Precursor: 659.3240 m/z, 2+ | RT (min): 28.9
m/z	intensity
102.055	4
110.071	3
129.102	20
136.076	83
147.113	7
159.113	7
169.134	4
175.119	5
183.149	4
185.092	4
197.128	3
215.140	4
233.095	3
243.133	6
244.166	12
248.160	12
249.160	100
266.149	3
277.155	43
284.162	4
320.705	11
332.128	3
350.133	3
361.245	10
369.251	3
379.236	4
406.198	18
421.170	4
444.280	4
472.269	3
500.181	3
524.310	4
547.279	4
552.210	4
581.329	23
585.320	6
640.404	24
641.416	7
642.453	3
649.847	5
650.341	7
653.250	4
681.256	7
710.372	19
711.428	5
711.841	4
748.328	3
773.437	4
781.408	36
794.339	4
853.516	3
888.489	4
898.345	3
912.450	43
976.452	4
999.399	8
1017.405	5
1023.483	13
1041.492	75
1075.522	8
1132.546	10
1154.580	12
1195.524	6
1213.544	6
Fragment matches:
102.055,imm. E
129.102,y1-H2O
136.076,imm. Y
147.113,y1
197.128,int. IT-H2O
215.140,int. IT
243.133,int. LE
248.160,y2
249.160,a2
277.155,b2
332.128,int. EMA
350.133,int. EGY
361.245,y3
406.198,b3
421.170,int. AEGY
524.310,y4
581.329,y5
710.372,y6
781.408,y7
794.339,b7
912.450,y8
1023.483,y9-H2O
1041.492,y9
1154.580,y10
Best match: YLEMAEGYITK, high, 99%
Elemental formula: C60H92N12O19S | Calculated monoisotopic mass: 1316.6322 Da | Intensity explained: 71% | Bond coverage: 10 of 10 | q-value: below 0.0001 | Organism: Akkermansia muciniphila

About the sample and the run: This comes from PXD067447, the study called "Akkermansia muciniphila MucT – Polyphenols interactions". Source organism: Akkermansia muciniphila ATCC BAA-835. Conditions of this sample: strain: MucT (ATCC BAA-835); material: cells; medium: basal medium; treatment: vehicle control; time: 12 h. Proteins were proteolysed with trypsin. Mass spectrometer: Orbitrap Exploris 480. Fragmentation method: HCD.